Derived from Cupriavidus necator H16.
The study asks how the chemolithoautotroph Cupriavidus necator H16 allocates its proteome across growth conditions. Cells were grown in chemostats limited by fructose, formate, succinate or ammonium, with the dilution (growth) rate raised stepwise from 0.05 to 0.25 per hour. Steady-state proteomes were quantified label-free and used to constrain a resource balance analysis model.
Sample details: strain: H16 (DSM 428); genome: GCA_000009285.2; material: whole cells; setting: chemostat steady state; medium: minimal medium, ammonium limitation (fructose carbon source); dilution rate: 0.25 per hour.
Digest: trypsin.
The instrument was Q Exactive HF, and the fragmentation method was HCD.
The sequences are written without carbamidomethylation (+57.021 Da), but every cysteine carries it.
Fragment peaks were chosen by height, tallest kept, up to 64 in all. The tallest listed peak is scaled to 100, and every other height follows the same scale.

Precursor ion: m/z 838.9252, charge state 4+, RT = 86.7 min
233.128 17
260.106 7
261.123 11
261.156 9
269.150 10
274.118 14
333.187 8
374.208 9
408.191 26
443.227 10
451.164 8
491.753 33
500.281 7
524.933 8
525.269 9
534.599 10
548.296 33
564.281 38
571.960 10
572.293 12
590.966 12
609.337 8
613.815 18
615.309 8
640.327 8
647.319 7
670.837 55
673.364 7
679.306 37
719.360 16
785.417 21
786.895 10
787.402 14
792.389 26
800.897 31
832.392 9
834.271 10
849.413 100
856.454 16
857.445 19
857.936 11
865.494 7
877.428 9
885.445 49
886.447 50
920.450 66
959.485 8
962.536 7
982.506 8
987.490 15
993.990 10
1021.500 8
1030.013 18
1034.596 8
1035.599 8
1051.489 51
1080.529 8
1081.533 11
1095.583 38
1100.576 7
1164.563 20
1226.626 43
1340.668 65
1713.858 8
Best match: (+26)-IETRFPDPLMNPYLGFSALLMAGLDGVM(ox)NK (65%)
Measured neutral mass: 3351.672 Da
Fragment annotation:
233.128 17 int. PY-28
260.106 7 int. MAG
261.123 11 int. PY
261.156 9 y_2
269.150 10 b_2
274.118 14 ?
333.187 8 ?
374.208 9 int. PYL
408.191 26 y_3
443.227 10 b_7^2
451.164 8 ?
491.753 33 b_8^2
500.281 7 y_5-64
524.933 8 ?
525.269 9 ?
534.599 10 ?
548.296 33 b_9^2
564.281 38 y_5
571.960 10 ?
572.293 12 ?
590.966 12 ?
609.337 8 ?
613.815 18 b_10^2
615.309 8 y_6-64
640.327 8 ?
647.319 7 ?
670.837 55 b_11^2
673.364 7 b_5
679.306 37 y_6
719.360 16 b_12^2
785.417 21 y_8-64
786.895 10 ?
787.402 14 ?
792.389 26 y_7
800.897 31 b_13^2
832.392 9 y_8-17
834.271 10 ?
849.413 100 y_8
856.454 16 y_9-64
857.445 19 b_14^2
857.936 11 ?
865.494 7 ?
877.428 9 b_15-17^2
885.445 49 b_7
886.447 50 b_7 iso1
920.450 66 y_9
959.485 8 b_16^2
962.536 7 ?
982.506 8 b_8
987.490 15 y_10-64
993.990 10 b_17-18^2
1021.500 8 ?
1030.013 18 b_18-17^2
1034.596 8 ?
1035.599 8 ?
1051.489 51 y_10
1080.529 8 ?
1081.533 11 ?
1095.583 38 b_9
1100.576 7 y_11-64
1164.563 20 y_11
1226.626 43 b_10
1340.668 65 b_11
1713.858 8 b_14